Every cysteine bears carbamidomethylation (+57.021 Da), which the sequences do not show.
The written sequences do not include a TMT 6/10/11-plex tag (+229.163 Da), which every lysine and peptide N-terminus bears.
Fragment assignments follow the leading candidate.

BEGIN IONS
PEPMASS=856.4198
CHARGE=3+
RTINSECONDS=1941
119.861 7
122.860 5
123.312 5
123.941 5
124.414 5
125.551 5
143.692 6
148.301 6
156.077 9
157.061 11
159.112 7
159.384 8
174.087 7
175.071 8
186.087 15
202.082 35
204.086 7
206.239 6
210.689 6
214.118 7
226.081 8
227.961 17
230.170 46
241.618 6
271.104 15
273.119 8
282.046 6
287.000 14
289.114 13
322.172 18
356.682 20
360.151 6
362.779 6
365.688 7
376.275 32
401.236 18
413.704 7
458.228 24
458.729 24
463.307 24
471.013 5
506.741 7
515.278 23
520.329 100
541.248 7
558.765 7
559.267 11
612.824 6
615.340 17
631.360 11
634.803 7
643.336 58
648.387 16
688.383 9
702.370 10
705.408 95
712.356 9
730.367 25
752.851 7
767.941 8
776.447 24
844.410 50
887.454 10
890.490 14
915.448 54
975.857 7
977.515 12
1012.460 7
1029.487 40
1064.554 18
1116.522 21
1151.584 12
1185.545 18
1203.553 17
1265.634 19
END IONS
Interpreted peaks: 520.329 -> y3; 705.408 -> y5; 643.336 -> b4; 915.448 -> b7; 844.410 -> b6; 230.170 -> whole tag; 1029.487 -> b8; 202.082 -> internal-SN; 376.275 -> y1; 730.367 -> b5; 776.447 -> y6; 463.307 -> y2; 515.278 -> b3; 1116.522 -> b9; 1265.634 -> y11; 1064.554 -> y9; 1185.545 -> b10-H2O; 401.236 -> b2; 615.340 -> a4; 1203.553 -> b10; 648.387 -> y4; 186.087 -> internal-NA; 271.104 -> internal-NSS-H2O; 890.490 -> y7; 289.114 -> internal-NSS; 977.515 -> y8; 1151.584 -> y10; 631.360 -> y4-NH3; 157.061 -> internal-SS-H2O; 887.454 -> a7; 702.370 -> a5; 712.356 -> b5-H2O; 688.383 -> y5-NH3; 175.071 -> internal-SS; 273.119 -> internal-SNA; 1012.460 -> b8-NH3; 214.118 -> internal-VN; 174.087 -> internal-SN-CO; 360.151 -> internal-ANSS
Shortlist:
1. GNNQSNANSSVNSSSNAGQGSK, probability 0.99
Modified residues: only the fixed ones; Formula: C94[13C]8H169N33[15N]2O42; Monoisotopic mass: 2566.2373 Da; Error: +0.1 ppm; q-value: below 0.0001; Neutral mass: 2566.238 Da; Stretches of unproven order: G1-N2

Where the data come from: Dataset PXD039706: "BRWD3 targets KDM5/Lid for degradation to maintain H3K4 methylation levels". The analysed material came from Drosophila melanogaster. The sample: material: embryos; time: 18-24 h after egg laying; extract: anti-HA immunoprecipitation; mixed conditions: BRWD3-HA IP and Oregon-R control IP, 3 replicates each. Enzymatic digestion was performed using trypsin. Recorded with HCD fragmentation (instrument: Orbitrap Fusion).